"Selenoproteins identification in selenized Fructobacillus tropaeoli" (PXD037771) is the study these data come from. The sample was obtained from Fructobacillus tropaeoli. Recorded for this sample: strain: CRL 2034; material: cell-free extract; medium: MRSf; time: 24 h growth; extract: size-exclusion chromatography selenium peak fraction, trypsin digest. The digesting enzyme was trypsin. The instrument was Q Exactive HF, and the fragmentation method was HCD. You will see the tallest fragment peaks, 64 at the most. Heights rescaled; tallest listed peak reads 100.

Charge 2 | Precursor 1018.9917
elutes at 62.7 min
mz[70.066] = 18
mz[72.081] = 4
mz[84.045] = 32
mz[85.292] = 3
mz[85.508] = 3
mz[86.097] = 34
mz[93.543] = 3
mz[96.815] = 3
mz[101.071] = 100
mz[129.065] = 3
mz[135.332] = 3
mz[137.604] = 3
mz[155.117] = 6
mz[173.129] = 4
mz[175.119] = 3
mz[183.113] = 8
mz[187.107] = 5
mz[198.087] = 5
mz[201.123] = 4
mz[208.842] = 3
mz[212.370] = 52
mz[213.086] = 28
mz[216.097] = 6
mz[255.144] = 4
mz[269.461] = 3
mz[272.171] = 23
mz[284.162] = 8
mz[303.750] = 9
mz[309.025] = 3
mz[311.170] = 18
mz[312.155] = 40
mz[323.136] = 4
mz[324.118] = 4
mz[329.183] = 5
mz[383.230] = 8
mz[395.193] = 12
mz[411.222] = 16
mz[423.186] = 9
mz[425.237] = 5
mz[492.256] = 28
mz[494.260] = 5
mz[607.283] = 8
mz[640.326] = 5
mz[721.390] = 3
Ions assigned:
- y(1) +R, 175.119
- y(2) +P, 272.171
- y(4) +GY, 492.256
- y(5) +D, 607.283
- b(2) +LS, 201.123
- b(3) +Q, 329.183
- b(6) +PDV, 640.326
- y(2)-NH3, 255.144
- b(2)-H2O, 183.113
- b(3)-H2O, 311.170
- b(3)-NH3, 312.155
- b(7)-H2O, 721.390
- a(2), 173.129
- int PDVV, 411.222
- imm. P, 70.066
- imm. V, 72.081
- imm. E-H2O, 84.045
- imm. L/I, 86.097
- imm. Q, 101.071
ID: LSQPDVVENGFMLDGYPR
Probability: 0.90
Alternative assignments: none close
Modified residues: none
Elemental formula: C90H137N23O29S
Error: +0.7 ppm
Share of listed intensity explained: 65%
Bond coverage: 7 of 17
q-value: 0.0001
Protein: Adenylate kinase (adk, A0A3F3H3X8)
Residues: 74-91
Precursor neutral mass: 2035.969 Da